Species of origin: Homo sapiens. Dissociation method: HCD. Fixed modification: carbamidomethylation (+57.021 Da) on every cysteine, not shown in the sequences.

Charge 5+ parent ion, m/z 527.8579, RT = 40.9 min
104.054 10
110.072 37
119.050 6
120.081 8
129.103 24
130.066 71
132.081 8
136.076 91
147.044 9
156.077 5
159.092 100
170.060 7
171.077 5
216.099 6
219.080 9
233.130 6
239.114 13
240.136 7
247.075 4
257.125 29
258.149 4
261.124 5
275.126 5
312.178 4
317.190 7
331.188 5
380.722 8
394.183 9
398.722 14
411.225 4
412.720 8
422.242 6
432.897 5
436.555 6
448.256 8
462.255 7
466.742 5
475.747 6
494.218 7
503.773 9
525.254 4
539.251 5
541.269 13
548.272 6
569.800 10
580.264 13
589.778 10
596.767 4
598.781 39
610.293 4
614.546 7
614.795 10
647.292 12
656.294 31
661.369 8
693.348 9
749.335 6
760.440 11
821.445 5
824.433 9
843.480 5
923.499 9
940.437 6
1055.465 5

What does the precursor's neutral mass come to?
Using (m/z − 1.00728) × 5, the mass is 2634.253 Da.

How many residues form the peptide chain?
21 residues.

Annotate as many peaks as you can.
104.054 Imm-M, 110.072 Imm-H, 136.076 Imm-Y, 159.092 Imm-W, 216.099 TN internal, 219.080 DM-CO internal, 233.130 a2, 239.114 y2-H2O, 247.075 DM internal, 257.125 y2, 261.124 b2, 275.126 HH internal, 394.183 y3, 411.225 y6++, 462.255 b8++, 466.742 y7-H2O++, 475.747 y7++, 503.773 b9-H2O++, 541.269 y8++, 569.800 b10++, 580.264 y4, 589.778 y9-H2O++, 598.781 y9++, 647.292 y10-H2O++, 656.294 y10++, 693.348 y5, 749.335 y11++, 821.445 y6, 923.499 b8

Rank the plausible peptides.
#1 YPIEHGIITNWDDMEKIWHHT: high

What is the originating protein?
Actin, alpha skeletal muscle (ACTA1, P68133), residues 71 to 91 (shared; other genes: 1).

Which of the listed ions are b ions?
b2, b8 and b10.

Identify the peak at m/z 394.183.
That peak, m/z 394.183, is y3: the last 3 residues (HHT), charge 1+.

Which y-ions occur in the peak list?
y2, y3, y4, y5, y6, y7, y8, y9, y10 and y11.